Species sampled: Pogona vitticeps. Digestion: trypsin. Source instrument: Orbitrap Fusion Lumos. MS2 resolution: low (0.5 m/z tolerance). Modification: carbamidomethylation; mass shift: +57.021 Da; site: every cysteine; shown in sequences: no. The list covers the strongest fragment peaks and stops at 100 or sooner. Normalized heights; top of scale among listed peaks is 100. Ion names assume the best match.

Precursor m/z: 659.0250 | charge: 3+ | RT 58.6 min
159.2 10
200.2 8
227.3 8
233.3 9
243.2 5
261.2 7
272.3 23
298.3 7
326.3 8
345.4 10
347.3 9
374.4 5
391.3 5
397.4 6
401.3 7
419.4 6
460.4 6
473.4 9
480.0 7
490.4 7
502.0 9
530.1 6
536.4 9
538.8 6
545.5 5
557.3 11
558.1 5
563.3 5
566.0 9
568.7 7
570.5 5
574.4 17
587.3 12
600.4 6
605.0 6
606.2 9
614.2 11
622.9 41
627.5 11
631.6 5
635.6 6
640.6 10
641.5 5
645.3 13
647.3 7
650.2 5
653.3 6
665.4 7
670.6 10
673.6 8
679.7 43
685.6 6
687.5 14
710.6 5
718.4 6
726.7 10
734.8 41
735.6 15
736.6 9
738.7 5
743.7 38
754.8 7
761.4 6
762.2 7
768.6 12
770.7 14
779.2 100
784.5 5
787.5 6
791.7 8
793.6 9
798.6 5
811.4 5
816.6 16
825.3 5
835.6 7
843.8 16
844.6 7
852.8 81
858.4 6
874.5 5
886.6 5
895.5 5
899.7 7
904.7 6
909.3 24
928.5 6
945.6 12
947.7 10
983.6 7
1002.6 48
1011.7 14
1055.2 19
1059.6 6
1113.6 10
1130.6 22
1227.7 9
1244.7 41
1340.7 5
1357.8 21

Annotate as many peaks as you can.
y(3) = 345.4, y(4) = 473.4, y(5) = 574.4, y(6) = 687.5, y(7) = 816.6, y(8) = 945.6, y(9) = 1002.6, y(9)^2 = 502.0, y(10) = 1130.6, y(10)^2 = 566.0, y(11) = 1244.7, y(11)^2 = 622.9, y(12) = 1357.8, y(12)^2 = 679.7, y(13)^2 = 743.7, y(14)^2 = 779.2, y(15)^2 = 852.8, y(16)^2 = 909.3, b(2) = 159.2, b(3) = 272.3, b(4) = 419.4, b(12)^2 = 645.3, y(7)-H2O = 798.6, y(10)-NH3 = 1113.6, y(11)-NH3 = 1227.7, b(4)-H2O = 401.3, a(4) = 391.3

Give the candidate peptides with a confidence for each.
1. SALFAQLNQGEEITKGLR	99%